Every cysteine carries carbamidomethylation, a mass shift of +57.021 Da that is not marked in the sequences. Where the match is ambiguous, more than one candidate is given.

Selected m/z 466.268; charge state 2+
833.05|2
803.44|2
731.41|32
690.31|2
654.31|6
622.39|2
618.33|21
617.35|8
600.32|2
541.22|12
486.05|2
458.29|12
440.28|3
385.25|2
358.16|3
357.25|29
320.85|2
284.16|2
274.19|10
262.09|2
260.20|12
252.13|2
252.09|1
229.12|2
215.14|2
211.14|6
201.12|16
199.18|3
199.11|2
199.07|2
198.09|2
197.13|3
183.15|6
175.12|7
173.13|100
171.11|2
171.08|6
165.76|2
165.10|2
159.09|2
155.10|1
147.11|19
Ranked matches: {"SLLCTPIK": "99%"}
Molecular formula: C41H74N10O12S
Calculated mass: 930.5208 Da
Explained intensity: 75%
Protein match: cGMP-specific 3',5'-cyclic phosphodiesterase (PDE5A, O76074)
Protein positions: 450-457
Protein's organism: Homo sapiens
Measured neutral mass: 930.521 Da
Ions assigned:
833.05|2 <unassigned>
803.44|2 <unassigned>
731.41|32 <y6+>
690.31|2 <unassigned>
654.31|6 <unassigned>
622.39|2 <unassigned>
618.33|21 <y5+>
617.35|8 <unassigned>
600.32|2 <y5-H2O+>
541.22|12 <unassigned>
486.05|2 <unassigned>
458.29|12 <y4+>
440.28|3 <y4-H2O+>
385.25|2 <unassigned>
358.16|3 <unassigned>
357.25|29 <y3+>
320.85|2 <unassigned>
284.16|2 <unassigned>
274.19|10 <unassigned>
262.09|2 <internal-CT>
260.20|12 <y2+>
252.13|2 <unassigned>
252.09|1 <unassigned>
229.12|2 <unassigned>
215.14|2 <unassigned>
211.14|6 <internal-PI>
201.12|16 <b2+>
199.18|3 <unassigned>
199.11|2 <internal-TP>
199.07|2 <unassigned>
198.09|2 <unassigned>
197.13|3 <unassigned>
183.15|6 <internal-PI-CO>
175.12|7 <unassigned>
173.13|100 <a2+>
171.11|2 <internal-TP-CO>
171.08|6 <unassigned>
165.76|2 <unassigned>
165.10|2 <unassigned>
159.09|2 <unassigned>
155.10|1 <unassigned>
147.11|19 <y1+>

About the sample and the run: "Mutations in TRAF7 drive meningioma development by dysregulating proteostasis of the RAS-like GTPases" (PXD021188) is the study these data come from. The sample was prepared from Homo sapiens. The study asks how loss of the E3 ubiquitin ligase TRAF7, mutated in meningioma, rewires the proteome of primary meningeal cells. These shotgun proteome runs likely compare TRAF7 knockdown (shTRAF7) with GFP control knockdown (shGFP), in triplicate. Conditions of this sample: material: primary meningeal cells; extract: tryptic digest, total proteome. Protease used: trypsin. Instrument: Q Exactive HF.